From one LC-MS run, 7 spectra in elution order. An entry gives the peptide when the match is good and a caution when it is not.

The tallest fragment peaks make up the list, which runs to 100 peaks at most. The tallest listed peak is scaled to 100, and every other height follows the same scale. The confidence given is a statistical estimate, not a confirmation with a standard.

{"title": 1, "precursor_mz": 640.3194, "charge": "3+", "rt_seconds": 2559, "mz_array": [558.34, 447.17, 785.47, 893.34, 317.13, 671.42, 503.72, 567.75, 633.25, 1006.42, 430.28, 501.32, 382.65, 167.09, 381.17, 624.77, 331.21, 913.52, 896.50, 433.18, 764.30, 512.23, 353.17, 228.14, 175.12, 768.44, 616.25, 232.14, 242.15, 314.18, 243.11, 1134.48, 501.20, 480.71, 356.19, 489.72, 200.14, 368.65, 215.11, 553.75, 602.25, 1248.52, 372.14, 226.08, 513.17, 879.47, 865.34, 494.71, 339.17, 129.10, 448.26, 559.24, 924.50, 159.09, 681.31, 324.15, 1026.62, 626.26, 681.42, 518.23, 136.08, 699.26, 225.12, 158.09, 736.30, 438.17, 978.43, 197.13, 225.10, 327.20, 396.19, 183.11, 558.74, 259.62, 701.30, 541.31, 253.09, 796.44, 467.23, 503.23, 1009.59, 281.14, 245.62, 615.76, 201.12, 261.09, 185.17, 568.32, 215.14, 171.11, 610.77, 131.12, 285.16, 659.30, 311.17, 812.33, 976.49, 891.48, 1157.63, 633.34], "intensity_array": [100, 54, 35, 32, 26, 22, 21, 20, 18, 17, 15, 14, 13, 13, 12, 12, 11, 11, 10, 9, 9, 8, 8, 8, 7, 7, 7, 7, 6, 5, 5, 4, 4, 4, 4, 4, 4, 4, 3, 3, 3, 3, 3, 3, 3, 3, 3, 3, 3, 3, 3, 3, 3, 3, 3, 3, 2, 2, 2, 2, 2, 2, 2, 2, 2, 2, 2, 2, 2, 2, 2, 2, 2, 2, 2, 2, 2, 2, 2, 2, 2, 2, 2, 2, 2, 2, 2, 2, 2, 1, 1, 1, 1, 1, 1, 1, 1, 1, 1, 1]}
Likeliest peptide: [+57.0215]-HWHDMELQNLGAVVGR [0.40]; H[+57.0215]WHDMELQNLGAVVGR [0.20]; HWH[+57.0215]DMELQNLGAVVGR [0.15]
Positional isomers that this scan does not fully resolve.
Peak assignments for the leading candidate: y(1)-NH3 at 158.09 | imm(W) at 159.09 | a(1) at 167.09 | int(LG) at 171.11 | y(1) at 175.12 | int(NL-CO) at 200.14 | y(2)-NH3 at 215.11 | int(HD-CO) at 225.10 | int(NL) at 228.14 | y(2) at 232.14 | int(LQ) at 242.15 | int(QN) at 243.11 | int(HD) at 253.09 | b(3)^2 at 259.62 | int(ME) at 261.09 | y(3)-NH3 at 314.18 | b(4)^2 at 317.13 | int(WH) at 324.15 | int(GAVV) at 327.20 | y(3) at 331.21 | a(2) at 353.17 | int(LQN) at 356.19 | b(2) at 381.17 | b(5)^2 at 382.65 | y(4) at 430.28 | b(6)-H2O^2 at 438.17 | b(6)^2 at 447.17 | b(7)-H2O^2 at 494.71 | y(5) at 501.32 | b(7)^2 at 503.72 | b(3) at 518.23 | y(6)-NH3 at 541.31 | y(6) at 558.34 | b(8)-H2O^2 at 558.74 | b(8)^2 at 567.75 | b(9)-H2O^2 at 615.76 | b(9)-NH3^2 at 616.25 | b(9)^2 at 624.77 | b(4) at 633.25 | y(7) at 671.42 | b(10)^2 at 681.31 | b(11)-NH3^2 at 701.30 | a(5) at 736.30 | b(5) at 764.30 | y(8)-NH3 at 768.44 | y(8) at 785.47 | a(6) at 865.34 | b(6) at 893.34 | y(9)-NH3 at 896.50 | y(9) at 913.52 | a(7) at 978.43 | b(7) at 1006.42 | b(8) at 1134.48 | b(9) at 1248.52

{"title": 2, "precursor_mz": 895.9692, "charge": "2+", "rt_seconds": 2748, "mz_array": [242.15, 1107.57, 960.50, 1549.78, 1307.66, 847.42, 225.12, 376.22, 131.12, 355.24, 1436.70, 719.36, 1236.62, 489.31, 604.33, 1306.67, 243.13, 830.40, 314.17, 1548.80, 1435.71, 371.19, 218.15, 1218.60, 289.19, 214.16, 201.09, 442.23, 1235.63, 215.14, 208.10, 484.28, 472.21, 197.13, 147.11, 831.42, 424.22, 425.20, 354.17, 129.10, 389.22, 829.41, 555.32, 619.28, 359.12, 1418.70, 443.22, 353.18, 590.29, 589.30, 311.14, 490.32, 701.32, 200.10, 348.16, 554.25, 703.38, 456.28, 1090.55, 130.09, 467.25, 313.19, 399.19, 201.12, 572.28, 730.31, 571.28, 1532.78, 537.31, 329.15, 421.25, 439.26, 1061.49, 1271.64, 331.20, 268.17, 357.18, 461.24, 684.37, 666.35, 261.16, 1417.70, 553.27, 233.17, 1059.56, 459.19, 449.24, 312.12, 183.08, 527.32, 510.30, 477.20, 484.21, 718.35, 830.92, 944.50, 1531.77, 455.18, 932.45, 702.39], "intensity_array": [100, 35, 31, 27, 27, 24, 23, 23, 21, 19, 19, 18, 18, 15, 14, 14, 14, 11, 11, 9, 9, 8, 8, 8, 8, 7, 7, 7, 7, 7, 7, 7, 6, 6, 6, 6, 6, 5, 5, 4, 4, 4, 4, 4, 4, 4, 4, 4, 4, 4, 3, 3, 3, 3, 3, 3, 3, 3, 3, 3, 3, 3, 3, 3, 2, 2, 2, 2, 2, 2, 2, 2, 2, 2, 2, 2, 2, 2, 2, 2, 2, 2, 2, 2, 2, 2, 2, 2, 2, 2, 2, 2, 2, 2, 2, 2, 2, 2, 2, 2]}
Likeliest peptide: LQLEAQ[+0.9840]FLQDDISAAK [0.90]; LQLEAQFLQDDISAAK with an M+1 precursor [0.10]
The 1 Da shift has two readings: isotope or deamidation.
Bonds covered: 14 of 15 | Residues the ladder does not order: L1-Q2
Peak assignments for the leading candidate: y(1)-H2O at 129.10 | y(1)-NH3 at 130.09 | y(1) at 147.11 | int(EA-H2O) at 183.08 | int(EA) at 201.09 | y(2)-NH3 at 201.12 | a(2) at 214.16 | int(LE-CO) at 215.14 | y(2) at 218.15 | b(2)-NH3 at 225.12 | int(FL-CO) at 233.17 | b(2) at 242.15 | int(LE) at 243.13 | int(FL) at 261.16 | y(3) at 289.19 | int(LEA) at 314.17 | int(AQ[+0.9840]F) at 348.16 | int(QLE-H2O) at 353.18 | b(3) at 355.24 | int(LQD) at 357.18 | int(QDD) at 359.12 | int(QLE) at 371.19 | y(4) at 376.22 | int(FLQ) at 389.22 | int(QLEA) at 442.23 | a(4) at 456.28 | int(AQ[+0.9840]FL) at 461.24 | b(4)-NH3 at 467.25 | int(LQDD) at 472.21 | int(EAQ[+0.9840]F) at 477.20 | b(4) at 484.28 | y(5) at 489.31 | a(5) at 527.32 | b(5)-H2O at 537.31 | b(5) at 555.32 | y(6) at 604.33 | b(6)-H2O at 666.35 | b(6) at 684.37 | y(7) at 719.36 | y(8)-H2O at 829.41 | y(8)-NH3 at 830.40 | y(8) at 847.42 | y(9) at 960.50 | y(10)-NH3 at 1090.55 | y(10) at 1107.57 | y(11)-H2O at 1218.60 | y(11) at 1236.62 | y(12) at 1307.66 | y(13)-H2O at 1418.70 | y(13) at 1436.70 | y(14)-H2O at 1531.77 | y(14)-H2O iso1 at 1532.78 | y(14) at 1549.78

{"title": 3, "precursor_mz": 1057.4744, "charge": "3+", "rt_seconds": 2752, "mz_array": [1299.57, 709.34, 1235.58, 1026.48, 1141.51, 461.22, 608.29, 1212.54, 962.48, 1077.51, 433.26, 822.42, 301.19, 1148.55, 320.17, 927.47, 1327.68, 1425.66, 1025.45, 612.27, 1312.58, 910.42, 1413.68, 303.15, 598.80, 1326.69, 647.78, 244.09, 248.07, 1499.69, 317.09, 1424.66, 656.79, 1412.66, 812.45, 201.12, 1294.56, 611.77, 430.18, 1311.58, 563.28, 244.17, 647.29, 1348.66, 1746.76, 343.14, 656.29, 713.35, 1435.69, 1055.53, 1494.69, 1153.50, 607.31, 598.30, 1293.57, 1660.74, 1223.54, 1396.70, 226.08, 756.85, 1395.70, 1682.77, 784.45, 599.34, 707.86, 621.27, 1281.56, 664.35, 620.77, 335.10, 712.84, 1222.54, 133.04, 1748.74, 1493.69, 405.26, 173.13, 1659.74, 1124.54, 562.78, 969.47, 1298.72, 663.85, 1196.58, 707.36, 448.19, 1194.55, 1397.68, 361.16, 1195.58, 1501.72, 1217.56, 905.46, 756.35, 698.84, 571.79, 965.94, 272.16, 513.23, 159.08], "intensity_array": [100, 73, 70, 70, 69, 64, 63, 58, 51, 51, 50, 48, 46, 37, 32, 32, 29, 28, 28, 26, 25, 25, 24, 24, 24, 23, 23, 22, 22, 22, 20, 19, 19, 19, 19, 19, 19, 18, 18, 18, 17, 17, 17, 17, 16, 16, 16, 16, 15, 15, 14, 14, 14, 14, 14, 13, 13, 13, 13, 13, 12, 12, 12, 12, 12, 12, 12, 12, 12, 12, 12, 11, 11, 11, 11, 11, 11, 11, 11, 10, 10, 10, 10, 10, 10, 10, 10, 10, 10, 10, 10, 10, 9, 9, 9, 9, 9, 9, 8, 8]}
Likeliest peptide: YRLPS[+79.9663]NVDQSALSC[+57.0215]SLSADGM[+15.9949]LTFC[+57.0215]GPK [0.95]
Bonds covered: 21 of 27 | Residues the ladder does not order: Y1-R2, P4-V7, G20-M21, P27-K28
Peak assignments: imm(C(cam)) at 133.04 | int(SA) at 159.08 | int(LS-CO) at 173.13 | int(LS) at 201.12 | int(DQ) at 244.09 | y(2) at 244.17 | int(SC[+57.0215]) at 248.07 | int(SAL) at 272.16 | y(3) at 301.19 | b(2)-NH3 at 303.15 | int(SC[+57.0215]S-H2O) at 317.09 | b(2) at 320.17 | int(SC[+57.0215]S) at 335.10 | int(LSC[+57.0215]-H2O) at 343.14 | int(LSC[+57.0215]) at 361.16 | a(3) at 405.26 | b(3) at 433.26 | int(LSC[+57.0215]S) at 448.19 | y(4) at 461.22 | b(8)^2 at 513.23 | b(10)-H3PO4^2 at 571.79 | b(11)-H3PO4^2 at 607.31 | y(5) at 608.29 | b(10)-H2O^2 at 611.77 | b(10)-NH3^2 at 612.27 | b(10)^2 at 620.77 | b(10)^2 iso1 at 621.27 | b(11)-H2O^2 at 647.29 | b(11)-NH3^2 at 647.78 | b(11)^2 at 656.29 | b(11)^2 iso1 at 656.79 | b(12)-H3PO4^2 at 663.85 | b(12)-H3PO4^2 iso1 at 664.35 | b(13)-H3PO4^2 at 707.36 | b(13)-H3PO4^2 iso1 at 707.86 | y(6) at 709.34 | b(12)^2 at 712.84 | b(13)^2 at 756.35 | b(13)^2 iso1 at 756.85 | b(7)-H3PO4 at 812.45 | y(7) at 822.42 | y(8)-CH4SO at 905.46 | b(7) at 910.42 | b(8)-H3PO4 at 927.47 | y(9)-CH4SO at 962.48 | y(18)^2 at 965.94 | b(8) at 1025.45 | y(9) at 1026.48 | b(9)-H3PO4 at 1055.53 | y(10)-CH4SO at 1077.51 | y(10) at 1141.51 | y(11)-CH4SO at 1148.55 | b(9) at 1153.50 | y(11) at 1212.54 | b(10)-H2O at 1222.54 | b(10)-H2O iso1 at 1223.54 | y(12)-CH4SO at 1235.58 | y(12)-H2O at 1281.56 | b(11)-H2O at 1293.57 | b(11)-NH3 at 1294.56 | y(12) at 1299.57 | b(11) at 1311.58 | b(11) iso1 at 1312.58 | b(12)-H3PO4 at 1326.69 | y(13)-CH4SO at 1348.66 | y(13) at 1412.66 | y(13) iso1 at 1413.68 | b(12) at 1424.66 | b(12) iso1 at 1425.66 | y(14)-CH4SO at 1435.69 | b(13)-H2O at 1493.69 | b(13)-H2O iso1 at 1494.69 | y(14) at 1499.69 | y(15) at 1659.74 | y(15) iso1 at 1660.74 | y(16)-CH4SO at 1682.77 | y(16) at 1746.76

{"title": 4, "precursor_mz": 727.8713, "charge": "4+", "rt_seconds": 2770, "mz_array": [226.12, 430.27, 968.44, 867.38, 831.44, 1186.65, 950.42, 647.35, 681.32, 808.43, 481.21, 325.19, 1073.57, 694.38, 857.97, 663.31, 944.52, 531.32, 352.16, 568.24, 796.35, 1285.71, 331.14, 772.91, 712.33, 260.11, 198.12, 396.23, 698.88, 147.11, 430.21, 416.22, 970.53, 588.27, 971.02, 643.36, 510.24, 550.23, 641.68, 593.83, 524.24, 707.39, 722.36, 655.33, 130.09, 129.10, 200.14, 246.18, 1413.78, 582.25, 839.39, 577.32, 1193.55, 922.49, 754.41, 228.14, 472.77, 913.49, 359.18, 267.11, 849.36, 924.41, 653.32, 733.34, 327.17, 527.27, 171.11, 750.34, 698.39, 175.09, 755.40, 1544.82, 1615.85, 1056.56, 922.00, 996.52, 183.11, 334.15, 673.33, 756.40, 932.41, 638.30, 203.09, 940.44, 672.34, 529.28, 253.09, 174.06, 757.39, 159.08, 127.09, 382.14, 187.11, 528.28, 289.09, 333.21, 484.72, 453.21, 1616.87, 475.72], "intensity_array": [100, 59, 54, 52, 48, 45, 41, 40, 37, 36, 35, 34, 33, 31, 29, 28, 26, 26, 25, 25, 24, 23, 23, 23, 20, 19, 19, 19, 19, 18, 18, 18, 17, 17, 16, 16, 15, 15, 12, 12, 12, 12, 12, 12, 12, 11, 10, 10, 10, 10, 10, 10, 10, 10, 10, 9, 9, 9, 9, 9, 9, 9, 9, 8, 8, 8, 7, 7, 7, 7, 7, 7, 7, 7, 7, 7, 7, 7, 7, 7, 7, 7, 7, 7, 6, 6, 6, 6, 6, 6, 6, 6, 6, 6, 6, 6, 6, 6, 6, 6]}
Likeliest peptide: VDHESLN[+0.9840]ATPQVAMQVLEIHYTPSVK with an M+1 precursor [0.90]
Bonds covered: 23 of 25 | Residues the ladder does not order: V1-H3
Peak assignments: y(1)-H2O at 129.10 | y(1)-NH3 at 130.09 | y(1) at 147.11 | int(VA) at 171.11 | int(AM-CO) at 175.09 | a(2) at 187.11 | int(PQ-CO) at 198.12 | int(QV-CO) at 200.14 | int(AM) at 203.09 | int(PQ) at 226.12 | int(QV) at 228.14 | y(2) at 246.18 | int(DH) at 253.09 | int(MQ) at 260.11 | int(HE) at 267.11 | int(PQV) at 325.19 | int(TPQ) at 327.17 | int(AMQ) at 331.14 | y(3) at 333.21 | b(3)-H2O at 334.15 | b(3) at 352.16 | int(MQV) at 359.18 | int(DHE) at 382.14 | y(10)^3 at 396.23 | y(7)^2 at 416.22 | int(QVAM) at 430.21 | y(4) at 430.27 | a(4) at 453.21 | y(8)^2 at 472.77 | b(9)-H2O^2 at 475.72 | b(4) at 481.21 | b(9)^2 at 484.72 | b(10)-H2O^2 at 524.24 | int(PQVAM) at 527.27 | y(9)-H2O^2 at 528.28 | y(5) at 531.32 | b(5)-H2O at 550.23 | b(5) at 568.24 | b(11)-H2O^2 at 588.27 | y(10)^2 at 593.83 | b(12)-NH3^2 at 638.30 | y(11)^2 at 643.36 | y(17)^3 at 647.35 | int(PQVAMQ) at 655.33 | b(6)-H2O at 663.31 | b(6) at 681.32 | y(6) at 694.38 | y(12)-H2O^2 at 698.39 | y(12)-NH3^2 at 698.88 | y(12)^2 at 707.39 | y(13)^2 at 772.91 | b(7) at 796.35 | y(14)^2 at 808.43 | y(7) at 831.44 | a(8) at 839.39 | y(15)^2 at 857.97 | b(8) at 867.38 | y(16)-NH3^2 at 913.49 | y(16)^2 at 922.00 | a(9) at 940.44 | y(8) at 944.52 | b(9)-H2O at 950.42 | b(9) at 968.44 | y(19)^2 at 1056.56 | y(9) at 1073.57 | y(10) at 1186.65 | b(11) at 1193.55 | y(11) at 1285.71 | y(12) at 1413.78 | y(13) at 1544.82 | y(14) at 1615.85

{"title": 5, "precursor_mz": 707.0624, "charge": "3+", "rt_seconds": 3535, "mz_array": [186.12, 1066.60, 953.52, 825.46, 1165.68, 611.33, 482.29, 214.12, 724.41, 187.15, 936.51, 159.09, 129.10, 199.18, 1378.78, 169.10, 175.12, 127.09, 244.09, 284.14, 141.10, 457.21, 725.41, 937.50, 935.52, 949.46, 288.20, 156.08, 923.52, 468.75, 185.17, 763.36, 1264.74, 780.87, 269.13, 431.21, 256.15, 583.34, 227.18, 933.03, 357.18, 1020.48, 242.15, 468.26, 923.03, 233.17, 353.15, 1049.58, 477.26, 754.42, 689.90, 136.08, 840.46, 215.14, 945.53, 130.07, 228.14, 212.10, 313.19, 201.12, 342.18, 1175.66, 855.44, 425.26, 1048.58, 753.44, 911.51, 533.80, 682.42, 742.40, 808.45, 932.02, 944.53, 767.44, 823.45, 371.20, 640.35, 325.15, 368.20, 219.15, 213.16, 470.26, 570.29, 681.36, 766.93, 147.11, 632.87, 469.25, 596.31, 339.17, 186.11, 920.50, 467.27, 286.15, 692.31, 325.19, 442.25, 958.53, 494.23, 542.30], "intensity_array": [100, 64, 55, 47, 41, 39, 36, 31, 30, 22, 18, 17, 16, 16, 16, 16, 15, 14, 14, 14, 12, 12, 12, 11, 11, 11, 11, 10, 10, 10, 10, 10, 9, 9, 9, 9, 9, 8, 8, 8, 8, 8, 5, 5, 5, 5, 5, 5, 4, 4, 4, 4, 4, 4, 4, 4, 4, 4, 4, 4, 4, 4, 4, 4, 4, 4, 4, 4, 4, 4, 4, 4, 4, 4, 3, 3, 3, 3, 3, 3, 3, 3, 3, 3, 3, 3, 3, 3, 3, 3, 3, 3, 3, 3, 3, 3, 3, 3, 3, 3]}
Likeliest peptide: NVQDIK[+43.0058]NVVLQTLEGHLR [0.90]
Bonds covered: 16 of 17 | Residues the ladder does not order: N1-V2
Peak assignments: y(1) at 175.12 | int(VL-CO) at 185.17 | a(2) at 186.12 | int(TL-CO) at 187.15 | int(VL) at 213.16 | b(2) at 214.12 | int(TL) at 215.14 | int(VQ) at 228.14 | int(LQ) at 242.15 | int(QD) at 244.09 | int(K[+43.0058]N) at 286.15 | y(2) at 288.20 | int(NVV) at 313.19 | b(3)-NH3 at 325.15 | b(3) at 342.18 | int(QDI) at 357.18 | b(6)^2 at 371.20 | y(3) at 425.26 | b(4) at 457.21 | y(8)-H2O^2 at 468.26 | b(8)-H2O^2 at 468.75 | b(8)-NH3^2 at 469.25 | y(8)^2 at 477.26 | y(4) at 482.29 | y(9)^2 at 533.80 | b(5) at 570.29 | y(10)^2 at 583.34 | y(5) at 611.33 | y(11)^2 at 632.87 | y(12)^2 at 689.90 | y(6) at 724.41 | y(13)-NH3^2 at 766.93 | y(7) at 825.46 | b(7) at 855.44 | y(8)-H2O at 935.52 | y(16)-H2O^2 at 944.53 | y(8) at 953.52 | y(9)-NH3 at 1049.58 | y(9) at 1066.60 | y(10) at 1165.68 | y(11) at 1264.74 | y(12) at 1378.78

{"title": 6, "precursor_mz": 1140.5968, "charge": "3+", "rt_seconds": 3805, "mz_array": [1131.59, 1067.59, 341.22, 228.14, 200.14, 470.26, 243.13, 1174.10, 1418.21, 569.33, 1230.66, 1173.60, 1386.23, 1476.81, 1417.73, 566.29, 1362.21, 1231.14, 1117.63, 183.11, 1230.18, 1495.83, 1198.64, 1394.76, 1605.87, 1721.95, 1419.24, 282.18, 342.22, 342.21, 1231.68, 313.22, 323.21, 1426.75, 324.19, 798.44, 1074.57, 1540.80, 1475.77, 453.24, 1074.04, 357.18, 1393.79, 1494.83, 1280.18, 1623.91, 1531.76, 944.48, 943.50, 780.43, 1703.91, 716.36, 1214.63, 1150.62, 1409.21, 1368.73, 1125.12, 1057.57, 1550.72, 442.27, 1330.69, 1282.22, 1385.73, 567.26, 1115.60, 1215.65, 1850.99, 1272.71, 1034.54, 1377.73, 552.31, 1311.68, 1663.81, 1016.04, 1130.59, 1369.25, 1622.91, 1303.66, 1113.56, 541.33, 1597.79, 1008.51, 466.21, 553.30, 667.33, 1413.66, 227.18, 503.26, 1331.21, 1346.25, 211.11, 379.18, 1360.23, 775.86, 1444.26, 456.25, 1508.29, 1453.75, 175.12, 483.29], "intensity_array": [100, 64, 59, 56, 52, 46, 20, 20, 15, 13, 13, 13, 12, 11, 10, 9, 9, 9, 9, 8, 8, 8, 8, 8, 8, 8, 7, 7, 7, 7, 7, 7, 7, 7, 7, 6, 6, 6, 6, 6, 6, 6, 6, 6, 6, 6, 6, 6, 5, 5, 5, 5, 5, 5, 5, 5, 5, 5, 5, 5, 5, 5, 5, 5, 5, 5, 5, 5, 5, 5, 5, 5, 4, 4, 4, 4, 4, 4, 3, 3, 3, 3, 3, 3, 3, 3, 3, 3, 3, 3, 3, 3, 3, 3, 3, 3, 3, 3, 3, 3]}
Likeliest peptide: NLLEVQTYISILQQIIHTT[+79.9663]PPASIVTSGM[+15.9949]R [0.95]
Bonds covered: 17 of 29 | Residues the ladder does not order: N1-L2, Y8-I9, S10-I15, T18-T19, P21-I24, G28-M29
Peak assignments: y(1) at 175.12 | a(2) at 200.14 | b(2)-NH3 at 211.11 | int(LL) at 227.18 | b(2) at 228.14 | int(LE) at 243.13 | a(3) at 313.22 | b(3)-H2O at 323.21 | b(3)-NH3 at 324.19 | b(3) at 341.22 | int(EVQ) at 357.18 | y(3) at 379.18 | a(4) at 442.27 | b(4)-NH3 at 453.24 | y(4) at 466.21 | b(4) at 470.26 | int(ILQQ) at 483.29 | b(5)-NH3 at 552.31 | y(11)^2 at 566.29 | y(5) at 567.26 | b(5) at 569.33 | y(14)^2 at 775.86 | b(7)-H2O at 780.43 | b(7) at 798.44 | b(8)-H2O at 943.50 | b(8)-NH3 at 944.48 | y(10) at 1034.54 | b(9)-NH3 at 1057.57 | y(11)-CH4SO at 1067.59 | y(11) at 1131.59 | y(21)^2 at 1173.60 | y(21)^2 iso1 at 1174.10 | y(12)-H3PO4 at 1214.63 | y(23)^2 at 1311.68 | y(24)^2 at 1362.21 | b(24)-H2O^2 at 1368.73 | b(24)^2 at 1377.73 | y(13) at 1413.66 | y(25)-NH3^2 at 1417.73 | y(26)^2 at 1475.77 | y(27)-NH3^2 at 1531.76 | b(28)-H2O^2 at 1540.80 | y(14) at 1550.72 | y(15) at 1663.81

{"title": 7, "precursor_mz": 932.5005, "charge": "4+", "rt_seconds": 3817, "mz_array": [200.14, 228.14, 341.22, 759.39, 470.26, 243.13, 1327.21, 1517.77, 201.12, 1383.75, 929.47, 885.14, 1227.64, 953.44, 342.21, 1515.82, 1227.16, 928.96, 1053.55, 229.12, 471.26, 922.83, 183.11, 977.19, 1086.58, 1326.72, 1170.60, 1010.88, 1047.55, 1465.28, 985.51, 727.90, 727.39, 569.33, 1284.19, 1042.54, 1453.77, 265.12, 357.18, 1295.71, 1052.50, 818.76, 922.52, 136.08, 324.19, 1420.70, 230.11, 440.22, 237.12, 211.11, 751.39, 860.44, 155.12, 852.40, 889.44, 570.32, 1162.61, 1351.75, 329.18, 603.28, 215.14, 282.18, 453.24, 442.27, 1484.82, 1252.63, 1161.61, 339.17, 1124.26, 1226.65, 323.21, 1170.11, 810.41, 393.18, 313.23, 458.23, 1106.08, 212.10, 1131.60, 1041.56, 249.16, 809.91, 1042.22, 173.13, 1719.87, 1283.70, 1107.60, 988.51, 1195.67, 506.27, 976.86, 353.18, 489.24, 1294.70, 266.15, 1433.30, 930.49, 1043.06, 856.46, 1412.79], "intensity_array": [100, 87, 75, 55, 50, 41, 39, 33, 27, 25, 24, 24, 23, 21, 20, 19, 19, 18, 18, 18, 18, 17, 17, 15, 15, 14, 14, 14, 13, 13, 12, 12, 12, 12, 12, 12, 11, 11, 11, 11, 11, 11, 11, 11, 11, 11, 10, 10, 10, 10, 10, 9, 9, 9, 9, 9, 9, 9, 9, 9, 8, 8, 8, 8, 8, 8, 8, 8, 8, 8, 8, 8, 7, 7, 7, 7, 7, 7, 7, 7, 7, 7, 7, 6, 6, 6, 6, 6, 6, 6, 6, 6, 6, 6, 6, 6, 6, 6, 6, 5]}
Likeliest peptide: NLLEVQTYISILQ[+0.9840]QIIHTTPPASIVTSGM[+15.9949]REEK [0.90]; NLLEVQTYISILQQ[+0.9840]IIHTTPPASIVTSGM[+15.9949]REEK [0.05]
Positional isomers that this scan does not fully resolve.
Bonds covered: 22 of 32 | Residues the ladder does not order: N1-L2, Q14-I15, P21-A22, S23-I24, S27-K33
Peak assignments for the leading candidate: imm(Y) at 136.08 | int(IS-CO) at 173.13 | int(IS-H2O) at 183.11 | a(2) at 200.14 | int(IS) at 201.12 | b(2)-NH3 at 211.11 | int(QT-H2O) at 212.10 | int(LE-CO) at 215.14 | b(2) at 228.14 | int(EV) at 229.12 | int(QT) at 230.11 | int(TY-CO) at 237.12 | int(LE) at 243.13 | int(TY) at 265.12 | int(PPA) at 266.15 | a(3) at 313.23 | b(3)-H2O at 323.21 | b(3)-NH3 at 324.19 | int(VQT) at 329.18 | int(EVQ-H2O) at 339.17 | b(3) at 341.22 | int(LEV) at 342.21 | int(PPAS) at 353.18 | int(EVQ) at 357.18 | int(QTY) at 393.18 | a(4) at 442.27 | b(4)-NH3 at 453.24 | int(EVQT) at 458.23 | b(4) at 470.26 | int(QTYI) at 506.27 | b(5) at 569.33 | y(14)-CH4SO^2 at 727.39 | y(14)^2 at 759.39 | y(15)^2 at 809.91 | y(15)^2 iso1 at 810.41 | y(7) at 852.40 | y(16)^2 at 860.44 | y(24)^3 at 885.14 | y(8)-CH4SO at 889.44 | y(25)^3 at 922.83 | y(17)^2 at 928.96 | y(17)^2 iso1 at 929.47 | y(8) at 953.44 | y(26)^3 at 977.19 | y(18)^2 at 985.51 | y(9)-CH4SO at 988.51 | y(27)^3 at 1010.88 | y(9) at 1052.50 | y(28)^3 at 1053.55 | y(29)^3 at 1086.58 | y(20)^2 at 1106.08 | b(10) at 1161.61 | b(10) iso1 at 1162.61 | y(21)^2 at 1170.60 | y(22)^2 at 1227.16 | y(11) at 1252.63 | y(23)^2 at 1283.70 | y(23)^2 iso1 at 1284.19 | y(24)^2 at 1327.21 | y(25)-CH4SO^2 at 1351.75 | y(25)^2 at 1383.75 | y(13) at 1420.70 | y(14)-CH4SO at 1453.77 | y(26)^2 at 1465.28 | y(27)^2 at 1515.82 | y(14) at 1517.77 | y(16) at 1719.87

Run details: Origin (species): Homo sapiens. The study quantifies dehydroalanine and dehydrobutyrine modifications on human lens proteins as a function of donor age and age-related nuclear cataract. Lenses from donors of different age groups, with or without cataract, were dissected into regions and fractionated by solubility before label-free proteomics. Lens regions homogenized and split into water-soluble, urea-soluble and urea-insoluble fractions; reduced, alkylated, trypsin-digested, STAGE-tip cleaned; nanoLC C18 90-min gradient, Q Exactive Plus, data-dependent HCD MS/MS. Experimental condition: material: lens fiber cells; extract: urea-insoluble fraction; lens region: outer nucleus. Peptides were generated by digestion with trypsin. Fragmentation mode: HCD.